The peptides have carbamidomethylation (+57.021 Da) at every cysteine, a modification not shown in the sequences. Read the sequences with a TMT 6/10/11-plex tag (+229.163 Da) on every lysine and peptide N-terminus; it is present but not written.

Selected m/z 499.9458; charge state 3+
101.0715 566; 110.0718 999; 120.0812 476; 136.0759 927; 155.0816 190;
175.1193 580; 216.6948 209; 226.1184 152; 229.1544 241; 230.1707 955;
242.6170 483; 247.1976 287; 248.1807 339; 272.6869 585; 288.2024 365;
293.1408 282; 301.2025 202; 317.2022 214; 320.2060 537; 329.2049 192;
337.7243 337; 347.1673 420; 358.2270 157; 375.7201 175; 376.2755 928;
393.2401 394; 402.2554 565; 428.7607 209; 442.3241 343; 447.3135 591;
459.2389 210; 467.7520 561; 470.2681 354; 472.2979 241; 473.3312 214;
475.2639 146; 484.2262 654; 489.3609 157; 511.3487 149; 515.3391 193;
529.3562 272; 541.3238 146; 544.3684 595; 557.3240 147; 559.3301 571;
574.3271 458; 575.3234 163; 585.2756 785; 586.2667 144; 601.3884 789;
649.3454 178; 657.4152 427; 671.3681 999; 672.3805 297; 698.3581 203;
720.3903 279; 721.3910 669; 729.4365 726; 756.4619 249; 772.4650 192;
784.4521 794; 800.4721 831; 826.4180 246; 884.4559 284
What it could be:
1. LESLGALTHGDR (confidence 99%)
Chemical formula: C61[13C]4H109N18[15N]O21 | Theoretical neutral mass: 1496.8150 Da | Residues whose order the peaks leave open: L1-E2, G10-D11
Labelled peaks:
mz,ion
110.0718,Imm-H
230.1707,cleaved tag
800.4721,b6
585.2756,y5
729.4365,b5
484.2262,y4
175.1193,y1
559.3301,b3
242.6170,y4^2
347.1673,y3
293.1408,y5^2
826.4180,y8
472.2979,b2
698.3581,y6
541.3238,b3-H2O

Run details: This one is from Rattus norvegicus. Conditions of this sample: material: adenohypophysis; multiplexed conditions: negative control and GnRH (gonadorelin) treated. Proteins were proteolysed with trypsin. Instrument: Q Exactive HF (fragmentation by HCD).